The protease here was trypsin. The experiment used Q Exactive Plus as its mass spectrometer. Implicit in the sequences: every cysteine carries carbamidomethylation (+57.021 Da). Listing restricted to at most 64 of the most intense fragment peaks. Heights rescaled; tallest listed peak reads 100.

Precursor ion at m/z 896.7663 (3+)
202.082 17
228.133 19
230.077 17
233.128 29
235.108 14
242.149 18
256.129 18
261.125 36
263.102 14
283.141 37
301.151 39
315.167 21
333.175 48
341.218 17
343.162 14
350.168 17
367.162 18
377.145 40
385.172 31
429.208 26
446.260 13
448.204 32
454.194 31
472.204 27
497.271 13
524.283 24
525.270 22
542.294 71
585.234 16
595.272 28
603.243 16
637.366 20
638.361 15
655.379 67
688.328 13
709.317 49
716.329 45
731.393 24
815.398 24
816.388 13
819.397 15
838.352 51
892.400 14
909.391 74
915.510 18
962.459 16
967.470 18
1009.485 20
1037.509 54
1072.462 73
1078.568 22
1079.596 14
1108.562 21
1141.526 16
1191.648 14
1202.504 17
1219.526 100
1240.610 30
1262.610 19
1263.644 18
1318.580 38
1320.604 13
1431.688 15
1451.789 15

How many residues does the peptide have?
Its length is 24 residues.

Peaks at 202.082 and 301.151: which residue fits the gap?
The interval measures 99.069 and matches valine (V), residue mass 99.068.

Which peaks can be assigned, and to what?
b2 202.082, int VQ 228.133, int YA 235.108, int QL 242.149, int PAS 256.129, int FD 263.102, b3-H2O 283.141, b3 301.151, y3-H2O 315.167, y3 333.175, int VQL 341.218, int NFD 377.145, int PASE 385.172, b4 429.208, y4 448.204, int PASES 472.204, b5-H2O 524.283, b5-NH3 525.270, b5 542.294, y5 595.272, int PASESM 603.243, b6-H2O 637.366, b6-NH3 638.361, b6 655.379, y6 709.317, y12(2+) 716.329, y14-H2O(2+) 816.388, y7 838.352, y8 909.391, y9 1072.462, b11-H2O 1108.562, y10-NH3 1202.504, y10 1219.526, b12-NH3 1240.610, y11 1318.580, y12 1431.688

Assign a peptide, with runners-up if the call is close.
NSVQLIPASESMLVFYAENFDGEK
Match confidence: confident, 99%